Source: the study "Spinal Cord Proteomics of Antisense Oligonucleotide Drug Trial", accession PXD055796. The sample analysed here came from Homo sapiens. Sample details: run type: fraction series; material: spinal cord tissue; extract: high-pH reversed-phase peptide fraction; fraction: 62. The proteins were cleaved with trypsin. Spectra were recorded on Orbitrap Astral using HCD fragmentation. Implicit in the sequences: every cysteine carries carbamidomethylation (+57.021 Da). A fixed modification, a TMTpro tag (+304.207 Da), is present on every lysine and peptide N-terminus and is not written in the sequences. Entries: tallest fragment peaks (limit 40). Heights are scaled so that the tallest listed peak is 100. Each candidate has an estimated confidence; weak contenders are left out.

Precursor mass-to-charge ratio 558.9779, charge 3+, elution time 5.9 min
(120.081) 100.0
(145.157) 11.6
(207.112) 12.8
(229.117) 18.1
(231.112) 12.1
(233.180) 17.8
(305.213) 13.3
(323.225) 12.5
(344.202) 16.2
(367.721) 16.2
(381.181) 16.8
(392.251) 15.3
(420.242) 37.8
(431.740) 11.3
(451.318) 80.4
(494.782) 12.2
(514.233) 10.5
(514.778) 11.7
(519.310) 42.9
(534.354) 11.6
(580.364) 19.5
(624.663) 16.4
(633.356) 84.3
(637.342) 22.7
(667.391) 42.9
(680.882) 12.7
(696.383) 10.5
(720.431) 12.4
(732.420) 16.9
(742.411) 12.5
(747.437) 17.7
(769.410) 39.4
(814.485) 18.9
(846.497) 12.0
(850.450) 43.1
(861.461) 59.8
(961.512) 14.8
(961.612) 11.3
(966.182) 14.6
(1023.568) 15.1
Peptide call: DVNVEFSEK
Chance of being right: 99%
PTMs: only the fixed ones | Calculated mass: 1673.9121 Da | Error: -0.2 ppm | Share of listed intensity explained: 54% | Precursor neutral mass: 1673.912 Da | Cleavage: one end was not made by the enzyme | Order not shown by the fragments: none
Assignments: y1+ at 451.32, y2+ at 580.36, y3+ at 667.39, b1+ at 420.24, b2+ at 519.31, b3+ at 633.36, b4+ at 732.42, b5+ at 861.46, a1+ at 392.25, int(VE) at 229.12, imm. F at 120.08, intact tag at 305.21